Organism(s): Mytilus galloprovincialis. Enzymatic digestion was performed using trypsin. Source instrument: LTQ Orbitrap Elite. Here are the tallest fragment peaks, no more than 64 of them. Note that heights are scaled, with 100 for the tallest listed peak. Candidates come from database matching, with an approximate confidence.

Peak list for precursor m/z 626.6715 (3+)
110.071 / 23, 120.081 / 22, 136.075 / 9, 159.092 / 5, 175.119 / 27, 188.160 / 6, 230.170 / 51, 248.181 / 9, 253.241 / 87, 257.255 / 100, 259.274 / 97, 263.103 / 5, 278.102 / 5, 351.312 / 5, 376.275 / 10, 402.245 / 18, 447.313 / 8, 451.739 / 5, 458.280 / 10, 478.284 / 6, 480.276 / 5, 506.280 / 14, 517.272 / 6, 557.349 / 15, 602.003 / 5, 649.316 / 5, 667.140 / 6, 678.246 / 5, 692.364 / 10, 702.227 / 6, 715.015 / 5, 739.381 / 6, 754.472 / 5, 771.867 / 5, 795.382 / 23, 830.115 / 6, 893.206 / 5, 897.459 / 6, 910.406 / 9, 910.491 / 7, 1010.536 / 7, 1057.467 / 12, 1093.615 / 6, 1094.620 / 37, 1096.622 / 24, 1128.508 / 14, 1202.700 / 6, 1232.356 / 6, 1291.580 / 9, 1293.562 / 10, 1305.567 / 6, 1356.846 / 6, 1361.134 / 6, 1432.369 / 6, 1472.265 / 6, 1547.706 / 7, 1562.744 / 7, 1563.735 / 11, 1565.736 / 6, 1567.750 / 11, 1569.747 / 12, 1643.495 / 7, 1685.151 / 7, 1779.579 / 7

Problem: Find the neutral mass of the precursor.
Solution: The value is 1876.993 Da, the product of (m/z − 1.00728) and 3.

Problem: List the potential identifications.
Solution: [TMT6plex]-K[TMT6plex]YAFDFMDNIR
Confidence: 99%
Lower-ranked matches: none in contention

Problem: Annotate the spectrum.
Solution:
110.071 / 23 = ?, 120.081 / 22 = imm. F, 136.075 / 9 = imm. Y, 159.092 / 5 = ?, 175.119 / 27 = y1, 188.160 / 6 = ?, 230.170 / 51 = whole tag, 248.181 / 9 = ?, 253.241 / 87 = ?, 257.255 / 100 = ?, 259.274 / 97 = ?, 263.103 / 5 = ?, 278.102 / 5 = ?, 351.312 / 5 = ?, 376.275 / 10 = ?, 402.245 / 18 = y3, 447.313 / 8 = ?, 451.739 / 5 = ?, 458.280 / 10 = ?, 478.284 / 6 = ?, 480.276 / 5 = ?, 506.280 / 14 = ?, 517.272 / 6 = y4, 557.349 / 15 = ?, 602.003 / 5 = ?, 649.316 / 5 = ?, 667.140 / 6 = ?, 678.246 / 5 = ?, 692.364 / 10 = ?, 702.227 / 6 = ?, 715.015 / 5 = ?, 739.381 / 6 = ?, 754.472 / 5 = ?, 771.867 / 5 = ?, 795.382 / 23 = y6, 830.115 / 6 = ?, 893.206 / 5 = ?, 897.459 / 6 = ?, 910.406 / 9 = y7, 910.491 / 7 = ?, 1010.536 / 7 = ?, 1057.467 / 12 = y8, 1093.615 / 6 = ?, 1094.620 / 37 = ?, 1096.622 / 24 = ?, 1128.508 / 14 = y9, 1202.700 / 6 = ?, 1232.356 / 6 = ?, 1291.580 / 9 = y10, 1293.562 / 10 = ?, 1305.567 / 6 = ?, 1356.846 / 6 = ?, 1361.134 / 6 = ?, 1432.369 / 6 = ?, 1472.265 / 6 = ?, 1547.706 / 7 = ?, 1562.744 / 7 = ?, 1563.735 / 11 = ?, 1565.736 / 6 = ?, 1567.750 / 11 = ?, 1569.747 / 12 = ?, 1643.495 / 7 = ?, 1685.151 / 7 = ?, 1779.579 / 7 = ?

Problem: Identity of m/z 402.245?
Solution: m/z 402.245 is due to y3, that is, the last 3 residues (NIR), charge 1+.

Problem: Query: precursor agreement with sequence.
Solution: That is an error of +0.8 ppm, since the calculated m/z is 626.6710.